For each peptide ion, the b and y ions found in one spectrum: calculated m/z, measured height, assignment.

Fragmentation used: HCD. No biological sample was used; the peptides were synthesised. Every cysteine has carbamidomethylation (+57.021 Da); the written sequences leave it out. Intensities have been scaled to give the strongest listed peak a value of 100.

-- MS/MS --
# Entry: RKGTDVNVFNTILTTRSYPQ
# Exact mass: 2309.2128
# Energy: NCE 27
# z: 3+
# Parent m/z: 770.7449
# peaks
1440.748,6 y12
1345.722,3 b12
1293.680,17 y11
1232.638,4 b11
1179.637,16 y10
1131.591,6 b10
1082.579,4 b19(2+)
1078.589,24 y9
1034.053,78 b18(2+)
1017.548,14 b9
965.505,100 y8
952.521,13 b17(2+)
909.005,7 b16(2+)
870.479,19 b8
852.421,53 y7
780.431,3 b14(2+)
771.411,34 b7
770.412,41 y13(2+)
751.373,15 y6
729.907,11 b13(2+)
673.365,25 b12(2+)
657.368,7 b6
647.344,1 y11(2+)
616.823,42 b11(2+)
566.299,17 b10(2+)
558.299,11 b5
509.277,13 b9(2+)
483.256,2 y8(2+)
435.743,19 b8(2+)
407.193,6 y3
386.209,9 b7(2+)
329.188,3 b6(2+)
244.129,87 y2
147.076,21 y1

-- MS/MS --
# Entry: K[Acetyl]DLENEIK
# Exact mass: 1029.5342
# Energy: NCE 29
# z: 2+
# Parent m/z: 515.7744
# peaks
884.436,4 b7
860.436,98 y7
771.352,22 b6
745.409,100 y6
642.309,8 b5
632.325,35 y5
528.266,11 b4
503.282,24 y4
399.224,24 b3
389.239,3 y3
286.140,73 b2
260.197,45 y2
147.113,61 y1

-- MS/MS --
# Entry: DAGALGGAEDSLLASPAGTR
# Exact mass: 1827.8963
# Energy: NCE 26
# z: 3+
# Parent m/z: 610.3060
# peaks
1241.601,2 b14
1216.617,3 y12
1170.564,7 b13
1087.574,5 y11
1057.480,31 b12
972.547,5 y10
944.396,24 b11
885.515,5 y9
857.364,6 b10
821.923,4 y18(2+)
772.431,49 y8
757.894,11 y16(2+)
742.337,5 b9
701.352,13 y15(2+)
659.347,96 y7
613.294,5 b8
588.310,86 y6
542.257,3 b7
501.278,100 y5
485.235,8 b6
428.214,37 b5
404.225,9 y4
386.719,4 y8(2+)
333.188,6 y3
315.130,73 b4
294.659,16 y6(2+)
276.167,5 y2
251.143,42 y5(2+)
244.093,47 b3
187.071,22 b2
175.119,3 y1

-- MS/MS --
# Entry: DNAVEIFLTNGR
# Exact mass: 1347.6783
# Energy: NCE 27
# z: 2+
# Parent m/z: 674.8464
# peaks
1119.616,11 y10
1048.579,31 y9
949.510,100 y8
820.468,43 y7
707.383,66 y6
642.309,7 b6
560.315,26 y5
529.225,15 b5
447.231,24 y4
400.183,22 b4
346.183,9 y3
301.114,71 b3
232.140,5 y2
230.077,44 b2
175.119,9 y1

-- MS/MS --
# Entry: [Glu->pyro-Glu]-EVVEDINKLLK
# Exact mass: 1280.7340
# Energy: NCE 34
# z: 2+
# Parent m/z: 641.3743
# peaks
1135.636,16 b10
1071.641,10 y9
1022.552,37 b9
972.572,100 y8
909.468,4 b8
843.530,97 y7
781.373,3 b7
728.503,48 y6
667.330,17 b6
615.419,48 y5
585.858,3 y10(2+)
554.246,40 b5
536.324,61 y9(2+)
501.376,16 y4
486.790,46 y8(2+)
455.237,3 b8(2+)
439.219,11 b4
422.269,19 y7(2+)
373.281,23 y3
364.755,5 y6(2+)
310.176,65 b3
260.197,36 y2
211.108,8 b2
147.113,69 y1

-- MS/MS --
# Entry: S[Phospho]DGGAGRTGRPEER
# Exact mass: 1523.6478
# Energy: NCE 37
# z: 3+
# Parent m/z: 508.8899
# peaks
621.819,19 y12(2+)
530.257,81 y4
422.717,15 y7(2+)
372.193,12 y6(2+)
304.162,42 y2
265.632,8 y4(2+)
175.119,100 y1

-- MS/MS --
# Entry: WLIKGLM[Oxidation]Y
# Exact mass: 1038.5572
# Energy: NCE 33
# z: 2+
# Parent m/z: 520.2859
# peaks
858.491,11 b7
853.485,51 y7
740.401,98 y6
711.455,10 b6
627.317,43 y5
598.371,4 b5
499.222,5 y4
442.201,4 y3
329.117,28 y2
300.171,40 b2
182.081,100 y1

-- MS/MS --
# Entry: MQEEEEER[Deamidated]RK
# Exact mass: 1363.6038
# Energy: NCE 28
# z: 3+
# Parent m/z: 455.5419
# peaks
976.469,6 y7
847.427,9 y6
718.384,11 y5
617.289,67 y9(2+)
589.342,12 y4
553.260,100 y8(2+)
518.192,1 b4
488.738,22 y7(2+)
460.299,9 y3
424.217,11 y6(2+)
389.149,5 b3
359.696,5 y5(2+)
303.214,22 y2
295.174,4 y4(2+)
260.106,35 b2
230.653,4 y3(2+)
147.113,8 y1

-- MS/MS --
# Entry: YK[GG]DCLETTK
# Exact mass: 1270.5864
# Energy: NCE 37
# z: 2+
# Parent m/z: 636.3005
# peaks
1108.530,18 y8
923.393,4 b6
866.392,100 y7
794.350,6 b5
751.365,32 y6
681.266,8 b4
591.335,16 y5
554.769,6 y8(2+)
521.235,8 b3
478.251,24 y4
406.208,9 b2
349.208,43 y3
248.160,31 y2
147.113,39 y1